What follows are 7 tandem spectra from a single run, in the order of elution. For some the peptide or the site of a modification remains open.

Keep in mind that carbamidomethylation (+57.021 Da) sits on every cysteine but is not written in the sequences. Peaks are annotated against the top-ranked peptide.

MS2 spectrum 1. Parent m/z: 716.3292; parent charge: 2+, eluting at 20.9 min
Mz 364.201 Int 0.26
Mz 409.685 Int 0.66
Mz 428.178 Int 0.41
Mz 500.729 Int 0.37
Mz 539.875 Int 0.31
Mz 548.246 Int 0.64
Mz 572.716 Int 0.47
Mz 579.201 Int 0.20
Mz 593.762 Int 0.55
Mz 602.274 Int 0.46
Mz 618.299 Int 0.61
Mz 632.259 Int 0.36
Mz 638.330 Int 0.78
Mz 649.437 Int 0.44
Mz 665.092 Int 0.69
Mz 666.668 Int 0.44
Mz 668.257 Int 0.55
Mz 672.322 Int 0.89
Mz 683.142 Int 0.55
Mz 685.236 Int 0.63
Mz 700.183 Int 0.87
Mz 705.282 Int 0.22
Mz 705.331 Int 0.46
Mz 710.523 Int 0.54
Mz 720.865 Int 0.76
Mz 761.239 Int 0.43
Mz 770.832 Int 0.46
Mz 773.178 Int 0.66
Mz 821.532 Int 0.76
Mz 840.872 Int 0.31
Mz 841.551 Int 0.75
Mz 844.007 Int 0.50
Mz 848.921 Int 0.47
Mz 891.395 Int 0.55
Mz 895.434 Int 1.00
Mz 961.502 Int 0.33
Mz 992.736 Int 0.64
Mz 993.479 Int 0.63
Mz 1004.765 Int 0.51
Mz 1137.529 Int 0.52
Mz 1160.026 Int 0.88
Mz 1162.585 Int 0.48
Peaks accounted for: 593.762 y(11)-NH3²⁺, 602.274 y(11)²⁺, 618.299 y(5), 705.331 y(6), 891.395 y(8)
ID: EVPTNDASPAM[Oxidation]QR (prob. 0.90)
Backbone bonds with an ion: 4 of 12 | Residues whose order the peaks leave open: E1-V2, P3-N5, D6-A7, P9-R13

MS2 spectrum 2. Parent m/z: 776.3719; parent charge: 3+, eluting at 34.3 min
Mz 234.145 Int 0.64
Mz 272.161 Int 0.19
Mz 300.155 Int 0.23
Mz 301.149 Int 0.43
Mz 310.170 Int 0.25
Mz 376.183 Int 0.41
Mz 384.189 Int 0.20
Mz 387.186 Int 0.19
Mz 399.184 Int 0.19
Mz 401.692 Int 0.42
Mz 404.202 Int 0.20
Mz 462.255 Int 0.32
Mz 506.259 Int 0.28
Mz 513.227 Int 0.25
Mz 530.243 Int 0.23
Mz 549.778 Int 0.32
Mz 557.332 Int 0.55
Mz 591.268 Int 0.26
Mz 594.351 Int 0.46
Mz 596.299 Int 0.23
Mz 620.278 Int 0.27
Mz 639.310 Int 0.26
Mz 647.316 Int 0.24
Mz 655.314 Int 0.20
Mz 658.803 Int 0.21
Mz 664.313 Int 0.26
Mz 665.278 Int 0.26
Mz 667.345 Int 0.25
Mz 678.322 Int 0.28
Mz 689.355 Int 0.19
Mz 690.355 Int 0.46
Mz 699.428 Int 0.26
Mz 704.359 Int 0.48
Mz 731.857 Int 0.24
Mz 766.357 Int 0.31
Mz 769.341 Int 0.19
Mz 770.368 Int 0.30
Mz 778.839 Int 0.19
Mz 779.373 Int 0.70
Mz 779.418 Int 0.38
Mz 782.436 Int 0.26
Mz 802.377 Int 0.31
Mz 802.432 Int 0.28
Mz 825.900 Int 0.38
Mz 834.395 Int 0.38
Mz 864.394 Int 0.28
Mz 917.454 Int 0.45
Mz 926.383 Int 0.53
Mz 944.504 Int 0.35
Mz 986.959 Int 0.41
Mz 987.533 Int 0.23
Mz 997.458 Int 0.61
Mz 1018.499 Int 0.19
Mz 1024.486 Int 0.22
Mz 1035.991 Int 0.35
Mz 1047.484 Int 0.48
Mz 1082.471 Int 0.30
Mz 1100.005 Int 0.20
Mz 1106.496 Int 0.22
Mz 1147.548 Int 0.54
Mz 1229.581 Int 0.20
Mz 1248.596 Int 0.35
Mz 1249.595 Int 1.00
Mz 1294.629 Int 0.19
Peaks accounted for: 234.145 y(2), 462.255 y(4), 506.259 y(9)²⁺, 549.778 y(10)²⁺, 658.803 b(12)²⁺, 664.313 y(6), 678.322 b(7), 770.368 parent-H2O³⁺, 864.394 b(8), 986.959 y(17)²⁺, 1047.484 b(19)²⁺, 1229.581 b(11)
ID: GPTVDAHWIHDSPIHSDVESK (prob. 0.90)
Backbone bonds with an ion: 8 of 20 | Residues whose order the peaks leave open: G1-V4, D5-H7, I9-D11, P13-H15, S16-D17, V18-E19, S20-K21
Another precursor seems to contribute: SNVTETDIAEINDK [z=2] - 301.149 b(3), 376.183 y(3), 802.432 y(7), 917.454 y(8), 1018.499 y(9), 1147.548 y(10), 1248.596 y(11)

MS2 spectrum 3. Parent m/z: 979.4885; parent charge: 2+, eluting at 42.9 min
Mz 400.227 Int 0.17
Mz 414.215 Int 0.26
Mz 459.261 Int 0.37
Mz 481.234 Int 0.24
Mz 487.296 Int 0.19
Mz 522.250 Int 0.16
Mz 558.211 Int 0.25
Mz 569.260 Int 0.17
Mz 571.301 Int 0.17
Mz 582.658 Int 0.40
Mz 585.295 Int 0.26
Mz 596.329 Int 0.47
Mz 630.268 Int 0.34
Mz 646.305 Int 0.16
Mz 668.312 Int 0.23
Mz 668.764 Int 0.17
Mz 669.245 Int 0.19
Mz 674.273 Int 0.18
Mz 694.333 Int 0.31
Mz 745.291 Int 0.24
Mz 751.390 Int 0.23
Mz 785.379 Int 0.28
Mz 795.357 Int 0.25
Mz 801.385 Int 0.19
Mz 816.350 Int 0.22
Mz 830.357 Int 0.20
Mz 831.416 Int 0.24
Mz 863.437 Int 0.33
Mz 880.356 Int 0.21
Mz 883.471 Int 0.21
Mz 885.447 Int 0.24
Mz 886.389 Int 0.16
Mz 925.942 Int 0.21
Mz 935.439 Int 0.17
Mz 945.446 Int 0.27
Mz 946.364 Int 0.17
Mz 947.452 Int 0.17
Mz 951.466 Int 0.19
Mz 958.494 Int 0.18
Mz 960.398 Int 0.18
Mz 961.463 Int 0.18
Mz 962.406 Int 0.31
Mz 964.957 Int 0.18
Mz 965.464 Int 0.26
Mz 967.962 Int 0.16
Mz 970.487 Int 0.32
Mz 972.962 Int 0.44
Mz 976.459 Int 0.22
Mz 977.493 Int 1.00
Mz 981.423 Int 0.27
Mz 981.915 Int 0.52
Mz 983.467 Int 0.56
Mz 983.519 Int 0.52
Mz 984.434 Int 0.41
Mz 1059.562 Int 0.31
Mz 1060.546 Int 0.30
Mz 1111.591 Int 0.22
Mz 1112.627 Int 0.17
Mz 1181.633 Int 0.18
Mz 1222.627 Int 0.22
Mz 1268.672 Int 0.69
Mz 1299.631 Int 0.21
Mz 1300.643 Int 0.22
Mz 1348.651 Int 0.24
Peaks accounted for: 459.261 y(4), 596.329 y(5), 830.357 b(8)-H2O, 883.471 y(8), 962.406 b(9), 970.487 parent-H2O²⁺, 1181.633 y(11), 1268.672 y(12)
ID: SLCESISANISSIHGNIR (prob. 0.90)
Backbone bonds with an ion: 6 of 17 | Residues whose order the peaks leave open: S1-I6, A8-N9, S11-I13, G15-R18

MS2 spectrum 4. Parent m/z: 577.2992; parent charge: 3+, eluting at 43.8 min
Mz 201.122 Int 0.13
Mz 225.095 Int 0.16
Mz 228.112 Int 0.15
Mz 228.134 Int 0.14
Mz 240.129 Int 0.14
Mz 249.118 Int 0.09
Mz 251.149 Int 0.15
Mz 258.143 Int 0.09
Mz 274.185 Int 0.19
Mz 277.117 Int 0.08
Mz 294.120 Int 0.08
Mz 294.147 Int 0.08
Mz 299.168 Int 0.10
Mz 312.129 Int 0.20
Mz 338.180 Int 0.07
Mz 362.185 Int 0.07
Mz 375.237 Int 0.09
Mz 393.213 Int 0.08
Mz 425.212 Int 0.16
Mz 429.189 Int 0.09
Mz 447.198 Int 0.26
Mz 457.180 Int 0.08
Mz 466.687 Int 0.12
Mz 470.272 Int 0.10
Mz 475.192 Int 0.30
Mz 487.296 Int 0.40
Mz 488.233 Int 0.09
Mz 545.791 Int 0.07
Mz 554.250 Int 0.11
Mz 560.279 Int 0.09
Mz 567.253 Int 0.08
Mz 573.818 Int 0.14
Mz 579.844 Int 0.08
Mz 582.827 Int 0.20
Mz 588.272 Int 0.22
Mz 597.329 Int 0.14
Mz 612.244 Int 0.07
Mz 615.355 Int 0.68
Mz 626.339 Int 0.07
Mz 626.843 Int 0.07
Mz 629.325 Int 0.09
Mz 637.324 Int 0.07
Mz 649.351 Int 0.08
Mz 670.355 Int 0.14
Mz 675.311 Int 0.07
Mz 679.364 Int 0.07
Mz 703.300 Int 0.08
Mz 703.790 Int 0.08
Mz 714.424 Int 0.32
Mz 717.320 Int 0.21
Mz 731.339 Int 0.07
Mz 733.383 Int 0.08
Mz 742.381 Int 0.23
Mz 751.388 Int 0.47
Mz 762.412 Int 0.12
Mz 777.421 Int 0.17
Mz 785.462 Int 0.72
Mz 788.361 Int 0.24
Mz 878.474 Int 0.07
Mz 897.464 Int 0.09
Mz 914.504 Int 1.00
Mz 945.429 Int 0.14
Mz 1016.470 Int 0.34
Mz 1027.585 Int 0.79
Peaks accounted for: 201.122 a(2), 228.134 VQ internal, 251.149 HL internal, 274.185 y(2), 294.120 SSH-H2O internal, 299.168 AVQ internal, 312.129 SSH internal, 338.180 SHL internal, 425.212 SSHL internal, 470.272 y(4)-NH3, 475.192 YSSH internal, 487.296 y(4), 573.818 y(10)-H2O²⁺, 582.827 y(10)²⁺, 615.355 y(5), 626.339 y(11)²⁺, 626.843 y(11)²⁺ isotope, 675.311 a(6), 703.300 b(6), 714.424 y(6), 742.381 y(13)-H2O²⁺, 751.388 y(13)²⁺, 785.462 y(7), 897.464 y(8)-NH3, 914.504 y(8), 945.429 b(8), 1016.470 b(9), 1027.585 y(9)
ID: DLYSSHLEAVQNVVR (prob. 0.99)
Backbone bonds with an ion: 10 of 14 | Residues whose order the peaks leave open: D1-L2, Y3-S4, N12-V13, V14-R15

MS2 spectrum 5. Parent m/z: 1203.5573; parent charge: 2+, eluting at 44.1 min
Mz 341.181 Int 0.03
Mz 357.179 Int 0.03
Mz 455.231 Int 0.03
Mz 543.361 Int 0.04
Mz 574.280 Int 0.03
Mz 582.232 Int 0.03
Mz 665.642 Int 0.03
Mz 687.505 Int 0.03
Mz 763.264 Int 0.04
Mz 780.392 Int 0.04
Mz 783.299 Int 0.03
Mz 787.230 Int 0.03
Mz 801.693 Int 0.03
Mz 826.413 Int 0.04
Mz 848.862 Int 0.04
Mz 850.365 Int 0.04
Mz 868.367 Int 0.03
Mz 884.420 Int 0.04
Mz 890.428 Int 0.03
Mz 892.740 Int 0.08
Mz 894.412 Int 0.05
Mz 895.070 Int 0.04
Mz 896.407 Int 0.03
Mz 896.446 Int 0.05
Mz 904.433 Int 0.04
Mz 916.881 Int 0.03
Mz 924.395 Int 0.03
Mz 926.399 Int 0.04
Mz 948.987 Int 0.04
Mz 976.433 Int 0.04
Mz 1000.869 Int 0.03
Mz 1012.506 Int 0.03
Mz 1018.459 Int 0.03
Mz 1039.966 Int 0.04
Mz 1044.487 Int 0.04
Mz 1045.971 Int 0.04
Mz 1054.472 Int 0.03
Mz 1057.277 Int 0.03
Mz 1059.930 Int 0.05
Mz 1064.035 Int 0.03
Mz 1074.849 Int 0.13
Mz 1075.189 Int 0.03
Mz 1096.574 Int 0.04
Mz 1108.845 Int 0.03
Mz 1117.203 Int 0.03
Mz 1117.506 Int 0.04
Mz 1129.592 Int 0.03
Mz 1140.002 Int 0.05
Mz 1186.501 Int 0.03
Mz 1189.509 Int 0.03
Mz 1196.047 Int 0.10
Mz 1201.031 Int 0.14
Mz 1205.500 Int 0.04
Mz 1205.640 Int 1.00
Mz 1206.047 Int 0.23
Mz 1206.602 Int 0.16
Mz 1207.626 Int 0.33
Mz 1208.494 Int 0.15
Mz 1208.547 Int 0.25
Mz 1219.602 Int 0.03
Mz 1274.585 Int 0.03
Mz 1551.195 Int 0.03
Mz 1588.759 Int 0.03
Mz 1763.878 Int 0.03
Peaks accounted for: no assignments
ID: unassigned

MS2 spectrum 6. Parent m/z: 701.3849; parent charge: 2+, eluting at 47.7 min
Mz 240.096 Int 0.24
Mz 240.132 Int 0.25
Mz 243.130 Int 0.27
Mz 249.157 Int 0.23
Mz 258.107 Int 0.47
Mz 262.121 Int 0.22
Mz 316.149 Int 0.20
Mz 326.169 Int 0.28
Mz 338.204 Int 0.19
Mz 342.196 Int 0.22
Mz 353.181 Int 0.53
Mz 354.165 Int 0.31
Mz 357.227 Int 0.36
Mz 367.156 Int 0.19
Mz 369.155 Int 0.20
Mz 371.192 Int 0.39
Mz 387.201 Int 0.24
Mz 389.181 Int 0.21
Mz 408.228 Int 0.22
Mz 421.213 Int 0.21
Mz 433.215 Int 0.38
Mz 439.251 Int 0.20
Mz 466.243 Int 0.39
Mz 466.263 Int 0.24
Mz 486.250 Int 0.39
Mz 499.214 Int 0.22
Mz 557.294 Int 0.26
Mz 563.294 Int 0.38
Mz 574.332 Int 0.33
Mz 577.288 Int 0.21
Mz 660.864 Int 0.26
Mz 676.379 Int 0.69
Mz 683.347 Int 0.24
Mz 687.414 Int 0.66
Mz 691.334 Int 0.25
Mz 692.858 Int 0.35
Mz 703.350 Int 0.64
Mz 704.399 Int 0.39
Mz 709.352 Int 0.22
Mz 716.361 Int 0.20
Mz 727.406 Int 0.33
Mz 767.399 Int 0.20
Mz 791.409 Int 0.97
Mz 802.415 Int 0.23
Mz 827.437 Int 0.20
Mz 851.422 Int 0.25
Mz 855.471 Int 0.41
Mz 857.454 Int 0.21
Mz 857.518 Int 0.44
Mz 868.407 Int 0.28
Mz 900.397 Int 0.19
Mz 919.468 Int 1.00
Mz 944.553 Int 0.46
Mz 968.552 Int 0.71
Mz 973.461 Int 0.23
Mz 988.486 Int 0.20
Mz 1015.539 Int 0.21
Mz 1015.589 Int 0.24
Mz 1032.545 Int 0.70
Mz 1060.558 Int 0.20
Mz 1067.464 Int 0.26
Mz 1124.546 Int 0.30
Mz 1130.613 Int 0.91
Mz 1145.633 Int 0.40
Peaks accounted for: 574.332 y(5), 687.414 y(6), 857.518 y(8), 944.553 y(9), 1015.589 y(10), 1130.613 y(11)
ID: ATVDASAVIQSAIR (prob. 0.90)
Backbone bonds with an ion: 6 of 13 | Residues whose order the peaks leave open: A1-V3, A7-V8, Q10-R14

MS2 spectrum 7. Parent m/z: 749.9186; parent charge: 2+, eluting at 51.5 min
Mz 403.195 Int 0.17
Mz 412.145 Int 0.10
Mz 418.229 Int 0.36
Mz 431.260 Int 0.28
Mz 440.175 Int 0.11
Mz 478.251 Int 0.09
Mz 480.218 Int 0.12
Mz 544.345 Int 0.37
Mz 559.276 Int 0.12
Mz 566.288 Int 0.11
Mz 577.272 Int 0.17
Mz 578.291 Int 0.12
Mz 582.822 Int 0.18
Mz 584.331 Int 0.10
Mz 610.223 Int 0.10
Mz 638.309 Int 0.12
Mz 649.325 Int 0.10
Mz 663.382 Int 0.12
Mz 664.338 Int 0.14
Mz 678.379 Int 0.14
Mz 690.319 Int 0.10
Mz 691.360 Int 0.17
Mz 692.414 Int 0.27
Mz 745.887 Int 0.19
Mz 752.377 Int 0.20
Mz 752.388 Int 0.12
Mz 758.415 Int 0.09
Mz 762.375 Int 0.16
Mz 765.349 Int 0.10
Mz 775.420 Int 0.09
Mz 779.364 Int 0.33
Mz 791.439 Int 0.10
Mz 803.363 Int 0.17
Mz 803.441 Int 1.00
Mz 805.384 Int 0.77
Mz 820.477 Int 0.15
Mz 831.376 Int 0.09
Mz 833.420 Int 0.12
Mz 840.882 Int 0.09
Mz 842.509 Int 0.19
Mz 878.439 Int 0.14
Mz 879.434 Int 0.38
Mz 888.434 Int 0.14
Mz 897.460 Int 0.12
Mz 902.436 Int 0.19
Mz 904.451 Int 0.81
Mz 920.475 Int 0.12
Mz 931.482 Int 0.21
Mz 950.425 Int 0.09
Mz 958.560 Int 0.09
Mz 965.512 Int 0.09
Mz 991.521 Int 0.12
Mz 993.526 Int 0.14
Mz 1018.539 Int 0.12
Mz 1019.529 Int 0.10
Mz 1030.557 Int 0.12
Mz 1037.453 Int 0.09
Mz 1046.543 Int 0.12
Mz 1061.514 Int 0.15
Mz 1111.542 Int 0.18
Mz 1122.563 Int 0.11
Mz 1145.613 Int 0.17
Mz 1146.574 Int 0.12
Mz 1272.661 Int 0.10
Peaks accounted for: 566.288 b(5)-NH3, 803.441 y(7), 965.512 b(9), 1030.557 y(9), 1272.661 y(11)
ID: ILQNNLPDGIFVR (prob. 0.50)

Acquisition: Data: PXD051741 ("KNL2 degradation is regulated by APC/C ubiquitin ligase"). Species of origin: Arabidopsis thaliana. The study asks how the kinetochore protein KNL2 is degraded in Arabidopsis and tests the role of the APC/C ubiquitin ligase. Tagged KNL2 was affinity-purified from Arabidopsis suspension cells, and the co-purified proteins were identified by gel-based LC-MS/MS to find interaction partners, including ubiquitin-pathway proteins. Recorded for this sample: extract: IgG bead affinity purification, in-gel tryptic digest. Proteolysis: trypsin. Instrument = maXis.